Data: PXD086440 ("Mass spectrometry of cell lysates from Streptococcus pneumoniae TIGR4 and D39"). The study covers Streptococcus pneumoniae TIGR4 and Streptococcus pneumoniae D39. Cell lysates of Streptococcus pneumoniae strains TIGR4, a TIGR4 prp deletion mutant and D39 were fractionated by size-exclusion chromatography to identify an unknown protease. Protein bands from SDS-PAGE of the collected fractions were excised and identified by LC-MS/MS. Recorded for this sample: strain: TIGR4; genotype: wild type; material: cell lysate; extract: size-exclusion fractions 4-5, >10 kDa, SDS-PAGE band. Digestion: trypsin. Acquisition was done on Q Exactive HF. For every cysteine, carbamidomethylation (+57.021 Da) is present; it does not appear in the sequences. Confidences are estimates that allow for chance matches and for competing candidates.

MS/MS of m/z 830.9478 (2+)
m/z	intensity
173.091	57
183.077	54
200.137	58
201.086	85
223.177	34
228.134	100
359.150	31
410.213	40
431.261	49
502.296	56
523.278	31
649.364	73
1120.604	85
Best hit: EALNITEQLFAGNIK
Confidence in the match: good
Formula: C74H121N19O24 | Calculated monoisotopic mass: 1659.8832 Da | Precursor error: -1.3 ppm | Bonds covered: 5 of 14 | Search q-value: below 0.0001 | From protein: Tyrosine--tRNA ligase (tyrS, Q04I74) | Residues: 313-327 | Protein's organism: Streptococcus pneumoniae | Neutral mass: 1659.881 Da
Fragment ions: [(228.134, "int LN"), (1120.604, "y10"), (201.086, "b2"), (649.364, "y6"), (200.137, "int LN-CO"), (173.091, "a2"), (502.296, "y5"), (183.077, "b2-H2O"), (431.261, "y4"), (523.278, "b5-H2O")]